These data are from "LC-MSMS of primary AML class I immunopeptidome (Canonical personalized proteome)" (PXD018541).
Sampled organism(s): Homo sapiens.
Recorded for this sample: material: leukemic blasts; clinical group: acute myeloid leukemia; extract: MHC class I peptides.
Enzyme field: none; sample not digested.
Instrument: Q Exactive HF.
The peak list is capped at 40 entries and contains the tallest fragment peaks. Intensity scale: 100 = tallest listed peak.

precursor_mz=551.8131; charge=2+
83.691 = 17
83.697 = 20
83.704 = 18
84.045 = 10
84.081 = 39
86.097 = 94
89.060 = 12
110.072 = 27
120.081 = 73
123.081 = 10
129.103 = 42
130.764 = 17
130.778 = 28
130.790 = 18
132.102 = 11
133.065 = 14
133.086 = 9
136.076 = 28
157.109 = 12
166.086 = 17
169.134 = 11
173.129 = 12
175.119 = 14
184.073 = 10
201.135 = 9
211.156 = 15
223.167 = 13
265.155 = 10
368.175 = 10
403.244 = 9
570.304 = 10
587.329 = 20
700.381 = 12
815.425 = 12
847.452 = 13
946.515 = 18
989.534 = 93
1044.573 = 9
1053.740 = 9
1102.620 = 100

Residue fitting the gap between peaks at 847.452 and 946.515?
The gap is 99.063, which matches valine (V), residue mass 99.068.

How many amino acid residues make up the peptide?
9 residues in total.

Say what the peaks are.
132.102 y1, 700.381 y6, 847.452 y7, 946.515 y8, 403.244 b3, 587.329 b5, 815.425 b7, 570.304 b5-NH3, 1102.620 precursor, 86.097 imm L/I, 120.081 imm F

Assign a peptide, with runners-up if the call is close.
{"RVFPSPMRI": "99%"}

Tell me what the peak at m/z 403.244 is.
m/z 403.244, ion b3, the first 3 residues (RVF), charge 1+.

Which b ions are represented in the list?
b3, b5 and b7.

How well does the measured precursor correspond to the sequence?
Using the theoretical m/z of 551.8131, one obtains an error of -0.1 ppm.